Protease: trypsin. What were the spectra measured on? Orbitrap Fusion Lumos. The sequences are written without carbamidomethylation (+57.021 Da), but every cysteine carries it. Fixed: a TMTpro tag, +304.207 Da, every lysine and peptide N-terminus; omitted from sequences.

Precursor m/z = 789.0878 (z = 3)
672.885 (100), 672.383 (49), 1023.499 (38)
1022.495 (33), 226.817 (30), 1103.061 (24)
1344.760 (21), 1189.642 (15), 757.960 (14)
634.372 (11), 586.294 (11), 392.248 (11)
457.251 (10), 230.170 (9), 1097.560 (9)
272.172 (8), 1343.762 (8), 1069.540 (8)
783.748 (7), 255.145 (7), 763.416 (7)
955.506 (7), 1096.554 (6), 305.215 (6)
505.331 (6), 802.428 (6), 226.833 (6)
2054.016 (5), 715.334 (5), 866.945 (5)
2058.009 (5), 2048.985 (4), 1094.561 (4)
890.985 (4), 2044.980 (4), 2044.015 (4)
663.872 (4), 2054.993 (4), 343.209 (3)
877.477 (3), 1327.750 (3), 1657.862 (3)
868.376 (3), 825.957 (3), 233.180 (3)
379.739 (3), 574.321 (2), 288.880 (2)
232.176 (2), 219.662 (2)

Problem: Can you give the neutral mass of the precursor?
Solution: The expression (m/z − 1.00728) × 3 evaluates to 2364.242 Da.

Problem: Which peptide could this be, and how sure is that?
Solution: SLEESGDPVKEENAPR
Certainty: very strong, 99%

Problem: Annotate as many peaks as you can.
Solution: 255.145 (y2-NH3) | 272.172 (y2) | 305.215 (cleaved tag) | 343.209 (y3) | 392.248 (b1) | 457.251 (y4) | 505.331 (b2) | 574.321 (y7++) | 586.294 (y5) | 634.372 (b3) | 663.872 (y9-NH3++) | 672.383 (y9++) | 715.334 (y6) | 763.416 (b4) | 825.957 (b10++) | 1022.495 (b7) | 1023.499 (b7 M+1) | 1343.762 (y9)

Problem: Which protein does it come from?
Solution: RNA helicase (Bd1370, Q6MN90), residues 118 to 133.

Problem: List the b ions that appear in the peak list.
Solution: b1, b2, b3, b4, b7 and b10.

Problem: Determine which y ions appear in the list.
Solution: y2, y3, y4, y5, y6, y7 and y9.